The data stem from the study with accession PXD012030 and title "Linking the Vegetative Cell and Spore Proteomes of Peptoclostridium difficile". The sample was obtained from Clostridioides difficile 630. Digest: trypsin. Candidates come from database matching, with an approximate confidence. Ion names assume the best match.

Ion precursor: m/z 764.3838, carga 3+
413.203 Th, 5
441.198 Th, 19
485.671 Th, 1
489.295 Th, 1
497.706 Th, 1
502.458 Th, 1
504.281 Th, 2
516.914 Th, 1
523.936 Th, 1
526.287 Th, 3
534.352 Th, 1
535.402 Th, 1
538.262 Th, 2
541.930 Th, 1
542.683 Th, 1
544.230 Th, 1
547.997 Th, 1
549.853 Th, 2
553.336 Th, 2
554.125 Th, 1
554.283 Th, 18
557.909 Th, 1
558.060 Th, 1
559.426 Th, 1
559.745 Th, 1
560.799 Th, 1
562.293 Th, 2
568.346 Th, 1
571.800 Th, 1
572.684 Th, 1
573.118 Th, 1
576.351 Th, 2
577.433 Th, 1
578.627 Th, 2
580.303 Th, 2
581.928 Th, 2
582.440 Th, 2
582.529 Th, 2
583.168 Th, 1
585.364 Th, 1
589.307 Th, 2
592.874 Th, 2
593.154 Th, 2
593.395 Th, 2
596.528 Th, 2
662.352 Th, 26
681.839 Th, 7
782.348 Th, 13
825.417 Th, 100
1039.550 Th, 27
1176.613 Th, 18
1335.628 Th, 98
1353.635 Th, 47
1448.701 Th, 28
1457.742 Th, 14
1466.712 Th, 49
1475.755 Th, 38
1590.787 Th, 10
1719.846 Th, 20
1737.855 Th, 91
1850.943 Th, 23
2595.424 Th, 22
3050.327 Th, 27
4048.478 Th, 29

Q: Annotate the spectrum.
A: y4 at 504.281; y6 at 662.352; y7 at 825.417; y9 at 1039.550; y10 at 1176.613; y12 2+ at 681.839; y13 at 1475.755; y14 at 1590.787; y15 at 1737.855; y16 at 1850.943; b4 at 441.198; b5 at 554.283; b12 at 1353.635; b13 at 1466.712; y13-H2O at 1457.742; y15-H2O at 1719.846; b12-H2O at 1335.628; b13-H2O at 1448.701; a4 at 413.203; a5 at 526.287

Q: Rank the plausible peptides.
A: (-17.03)-QSELIFDIGEHTLYGTYPPK
Match confidence: 0.99

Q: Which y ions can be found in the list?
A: y4, y6, y7, y9, y10, y12, y13, y14, y15 and y16.

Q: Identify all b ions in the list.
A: b4, b5, b12 and b13.

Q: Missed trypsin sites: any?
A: No missed cleavages.